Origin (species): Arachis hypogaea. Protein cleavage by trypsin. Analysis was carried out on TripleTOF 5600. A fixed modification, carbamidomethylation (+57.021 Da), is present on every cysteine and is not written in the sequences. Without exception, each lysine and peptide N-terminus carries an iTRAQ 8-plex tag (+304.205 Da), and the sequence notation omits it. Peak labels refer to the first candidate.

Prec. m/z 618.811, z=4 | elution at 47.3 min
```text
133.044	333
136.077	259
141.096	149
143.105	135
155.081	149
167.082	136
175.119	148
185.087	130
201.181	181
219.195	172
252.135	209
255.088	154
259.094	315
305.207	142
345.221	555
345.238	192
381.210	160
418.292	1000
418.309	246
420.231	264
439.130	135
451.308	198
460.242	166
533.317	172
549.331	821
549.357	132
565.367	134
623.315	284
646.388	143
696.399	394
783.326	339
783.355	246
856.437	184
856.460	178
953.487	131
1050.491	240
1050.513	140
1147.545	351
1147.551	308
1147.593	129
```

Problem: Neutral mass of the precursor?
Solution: Mass (neutral) 2471.215 Da, computed as (m/z − 1.00728) × 4.

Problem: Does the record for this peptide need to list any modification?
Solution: Nope.

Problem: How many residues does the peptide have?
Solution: Residues: 19.

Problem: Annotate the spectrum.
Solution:
175.119 → y1 +R
345.221 → y3 +IG
623.315 → y5 +YD
783.355 → y6 +C
1050.513 → y9 +PGL
1147.551 → y10 +P
418.292 → b1 +L
549.331 → b2 +M
696.399 → b3 +F
856.437 → b4 +C
953.487 → b5 +P
155.081 → internal PG
252.135 → internal PPG
439.130 → internal CYD
133.044 → imm C(cam)
136.077 → imm Y

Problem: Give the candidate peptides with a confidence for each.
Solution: LMFCPSITAPPGLCYDIGR
Assignment confidence: very strong
Other candidates: none found

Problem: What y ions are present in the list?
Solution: y1, y3, y5, y6, y9 and y10.

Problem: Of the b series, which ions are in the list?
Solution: b1, b2, b3, b4 and b5.